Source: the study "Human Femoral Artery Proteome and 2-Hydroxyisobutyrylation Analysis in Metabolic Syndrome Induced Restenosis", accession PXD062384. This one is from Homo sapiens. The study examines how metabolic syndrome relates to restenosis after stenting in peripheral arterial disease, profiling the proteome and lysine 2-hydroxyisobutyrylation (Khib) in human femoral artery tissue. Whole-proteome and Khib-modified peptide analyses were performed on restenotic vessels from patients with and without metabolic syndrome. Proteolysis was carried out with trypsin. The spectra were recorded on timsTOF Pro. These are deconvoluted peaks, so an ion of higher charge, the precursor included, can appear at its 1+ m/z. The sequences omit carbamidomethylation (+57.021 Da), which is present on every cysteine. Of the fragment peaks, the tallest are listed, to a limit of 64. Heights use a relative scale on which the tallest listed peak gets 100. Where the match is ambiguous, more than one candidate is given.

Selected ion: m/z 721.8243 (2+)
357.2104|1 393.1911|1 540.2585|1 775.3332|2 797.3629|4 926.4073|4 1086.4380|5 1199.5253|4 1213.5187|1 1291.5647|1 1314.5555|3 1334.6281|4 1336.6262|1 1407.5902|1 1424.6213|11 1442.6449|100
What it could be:
#1 KDLCEEQFMSR (confidence 0.99)
Molecular formula: C59H95N17O21S2 | Calculated mass: 1441.6330 Da | Precursor error: +0.7 ppm | Bond coverage: 8 of 10 | Protein match: Four and a half LIM domains protein 5 (FHL5, Q5TD97) | Residues: 194-204 | Species: Homo sapiens | Stretches of unproven order: M9-R11
Peak labels: 357.2104 (b3), 393.1911 (y3), 540.2585 (y4), 775.3332 (b6), 797.3629 (y6), 926.4073 (y7), 1086.4380 (y8), 1199.5253 (y9), 1314.5555 (y10), 1442.6449 (precursor)